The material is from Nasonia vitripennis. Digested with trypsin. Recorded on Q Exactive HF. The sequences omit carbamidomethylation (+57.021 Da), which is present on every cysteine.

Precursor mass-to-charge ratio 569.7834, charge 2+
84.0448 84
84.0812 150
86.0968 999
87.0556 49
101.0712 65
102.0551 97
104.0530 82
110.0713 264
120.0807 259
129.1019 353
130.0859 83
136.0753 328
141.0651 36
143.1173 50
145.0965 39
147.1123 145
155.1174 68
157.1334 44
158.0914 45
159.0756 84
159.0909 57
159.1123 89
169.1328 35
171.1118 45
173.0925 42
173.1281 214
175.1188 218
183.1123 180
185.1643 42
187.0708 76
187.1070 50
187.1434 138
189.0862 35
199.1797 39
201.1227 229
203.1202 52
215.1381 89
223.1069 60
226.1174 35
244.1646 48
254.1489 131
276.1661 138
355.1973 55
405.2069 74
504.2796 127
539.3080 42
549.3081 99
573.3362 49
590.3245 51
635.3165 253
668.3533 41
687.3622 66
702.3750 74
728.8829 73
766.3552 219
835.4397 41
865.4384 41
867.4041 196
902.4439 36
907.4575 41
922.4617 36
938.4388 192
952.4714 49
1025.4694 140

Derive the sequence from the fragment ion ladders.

Since the precursor at m/z 569.7834 has charge 2+, its neutral mass is 1137.552 Da.

y ions, from the C-terminus, starting at water plus a proton (19.018):
y1 175.1188: +156.1010 = R
y2 276.1661: +101.0473 = T
y3 405.2069: +129.0408 = E
y4 504.2796: +99.0727 = V
y5 635.3165: +131.0369 = M
y6 766.3552: +131.0387 = M
y7 867.4041: +101.0489 = T
y8 938.4388: +71.0347 = A
y9 1025.4694: +87.0306 = S
Mass difference, last y ion to MH+: 113.09 = L/I

The matched peptide reads LSATMMVETR and has a calculated mass of 1137.552 Da. The steps do not tell L from I, so the letters chosen there are not shown by the ladders.

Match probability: 99%
What each peak is:
m/z 175.1188: y1
m/z 276.1661: y2
m/z 405.2069: y3
m/z 504.2796: y4
m/z 635.3165: y5
m/z 766.3552: y6
m/z 867.4041: y7
m/z 938.4388: y8
m/z 1025.4694: y9
m/z 201.1227: b2
m/z 158.0914: y1-17
m/z 183.1123: b2-18
m/z 254.1489: b3-18
m/z 355.1973: b4-18
m/z 173.1281: a2
m/z 244.1646: a3
m/z 141.0651: SA-18 internal
m/z 145.0965: AT-28 internal
m/z 159.0756: SA internal
m/z 173.0925: AT internal
m/z 84.0448: Imm-E-18
m/z 86.0968: Imm-L/I
m/z 102.0551: Imm-E
m/z 104.0530: Imm-M